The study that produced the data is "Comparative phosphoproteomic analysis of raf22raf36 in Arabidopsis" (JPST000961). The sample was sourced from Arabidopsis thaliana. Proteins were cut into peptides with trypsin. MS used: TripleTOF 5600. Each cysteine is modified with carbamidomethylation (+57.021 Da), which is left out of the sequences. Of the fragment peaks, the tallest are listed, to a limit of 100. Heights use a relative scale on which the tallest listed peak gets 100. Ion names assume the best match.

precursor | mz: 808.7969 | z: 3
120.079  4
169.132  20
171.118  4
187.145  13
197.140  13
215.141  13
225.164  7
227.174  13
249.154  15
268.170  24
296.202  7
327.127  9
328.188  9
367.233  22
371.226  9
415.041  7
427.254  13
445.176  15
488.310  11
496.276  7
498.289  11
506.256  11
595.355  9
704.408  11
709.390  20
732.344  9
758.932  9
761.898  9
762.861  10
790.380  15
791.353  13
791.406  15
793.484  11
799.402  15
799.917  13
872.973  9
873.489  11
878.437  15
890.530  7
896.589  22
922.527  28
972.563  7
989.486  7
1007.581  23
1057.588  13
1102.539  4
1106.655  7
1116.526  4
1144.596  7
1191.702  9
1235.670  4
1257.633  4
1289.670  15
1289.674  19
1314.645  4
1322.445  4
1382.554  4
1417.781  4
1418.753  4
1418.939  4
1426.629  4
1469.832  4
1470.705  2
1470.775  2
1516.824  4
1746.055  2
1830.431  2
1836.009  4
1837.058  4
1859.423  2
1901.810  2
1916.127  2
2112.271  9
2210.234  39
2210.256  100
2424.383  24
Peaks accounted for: 488.310 y4, 896.589 y8, 1289.674 y11, 1417.781 y12, 709.390 y12(2+), 1516.824 y13, 758.932 y13(2+), 872.973 y15(2+), 922.527 y16(2+), 1007.581 y18(2+), 2210.234 y20, 215.141 b2, 1191.702 y11-H3PO4, 1746.055 y16-H3PO4, 1916.127 y18-H3PO4, 2112.271 y20-H3PO4, 890.530 b9-H2O, 187.145 a2, 2424.383 prec, 328.188 VVE internal, 367.233 PVAV internal, 427.254 VVEV internal
Top candidate: TLPVAVVEVVKPES(+79.97)PVLVIVEK, 90%
PTMs: phosphorylation on S14; Formula: C110H191N24O34P; Explained intensity: 36%; Cleavages seen: 9 of 21; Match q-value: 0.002